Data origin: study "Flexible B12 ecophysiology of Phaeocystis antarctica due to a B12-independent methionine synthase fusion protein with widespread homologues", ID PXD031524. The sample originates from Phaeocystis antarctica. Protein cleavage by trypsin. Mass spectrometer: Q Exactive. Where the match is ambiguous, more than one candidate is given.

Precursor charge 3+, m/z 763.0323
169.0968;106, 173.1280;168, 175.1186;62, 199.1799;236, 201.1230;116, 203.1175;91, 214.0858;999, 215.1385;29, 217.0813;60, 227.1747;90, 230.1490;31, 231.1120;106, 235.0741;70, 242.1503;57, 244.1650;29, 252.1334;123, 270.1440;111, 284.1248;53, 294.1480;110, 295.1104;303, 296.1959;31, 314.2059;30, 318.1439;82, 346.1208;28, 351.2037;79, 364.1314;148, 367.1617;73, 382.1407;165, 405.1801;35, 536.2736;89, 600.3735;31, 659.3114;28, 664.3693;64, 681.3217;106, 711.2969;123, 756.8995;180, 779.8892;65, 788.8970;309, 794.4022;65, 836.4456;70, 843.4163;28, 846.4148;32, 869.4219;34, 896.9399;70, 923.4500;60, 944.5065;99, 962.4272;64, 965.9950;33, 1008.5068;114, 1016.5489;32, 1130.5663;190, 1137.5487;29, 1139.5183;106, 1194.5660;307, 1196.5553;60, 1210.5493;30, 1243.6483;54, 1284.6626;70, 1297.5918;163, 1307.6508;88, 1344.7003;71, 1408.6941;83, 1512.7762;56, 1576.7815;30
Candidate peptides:
#1 FM(ox)SLTDPATLGEGDTAKLEM(ox)K	very strong
Modified residues: oxidation on M2 and oxidation on M20; Elemental formula: C97H159N23O36S2; Share of listed intensity explained: 52%; Bonds covered: 14 of 20; Organism: Phaeocystis antarctica; Measured neutral mass: 2286.075 Da; Stretches of unproven order: F1-M2, P7-A8, G13-D14, T15-A16, L18-E19, M20-K21
Interpreted peaks:
169.0968;106 "?", 173.1280;168 "?", 175.1186;62 "?", 199.1799;236 "?", 201.1230;116 "?", 203.1175;91 "?", 214.0858;999 "?", 215.1385;29 "?", 217.0813;60 "?", 227.1747;90 "?", 230.1490;31 "y2-CH4SO", 231.1120;106 "b2-CH4SO", 235.0741;70 "?", 242.1503;57 "?", 244.1650;29 "?", 252.1334;123 "int PAT-H2O", 270.1440;111 "int PAT", 284.1248;53 "int DPA", 294.1480;110 "y2", 295.1104;303 "b2", 296.1959;31 "?", 314.2059;30 "?", 318.1439;82 "b3-CH4SO", 346.1208;28 "?", 351.2037;79 "?", 364.1314;148 "b3-H2O", 367.1617;73 "?", 382.1407;165 "b3", 405.1801;35 "y3-H2O", 536.2736;89 "y4", 600.3735;31 "y5-CH4SO", 659.3114;28 "?", 664.3693;64 "y5", 681.3217;106 "?", 711.2969;123 "b6", 756.8995;180 "y15-CH4SO 2+", 779.8892;65 "y15-H2O 2+", 788.8970;309 "y15 2+", 794.4022;65 "?", 836.4456;70 "y7", 843.4163;28 "?", 846.4148;32 "y16 2+", 869.4219;34 "?", 896.9399;70 "y17 2+", 923.4500;60 "?", 944.5065;99 "y9-CH4SO", 962.4272;64 "b9-H2O", 965.9950;33 "?", 1008.5068;114 "y9", 1016.5489;32 "?", 1130.5663;190 "y11-CH4SO", 1137.5487;29 "y10", 1139.5183;106 "?", 1194.5660;307 "y11", 1196.5553;60 "?", 1210.5493;30 "?", 1243.6483;54 "y12-CH4SO", 1284.6626;70 "?", 1297.5918;163 "?", 1307.6508;88 "y12", 1344.7003;71 "y13-CH4SO", 1408.6941;83 "y13", 1512.7762;56 "?", 1576.7815;30 "y15"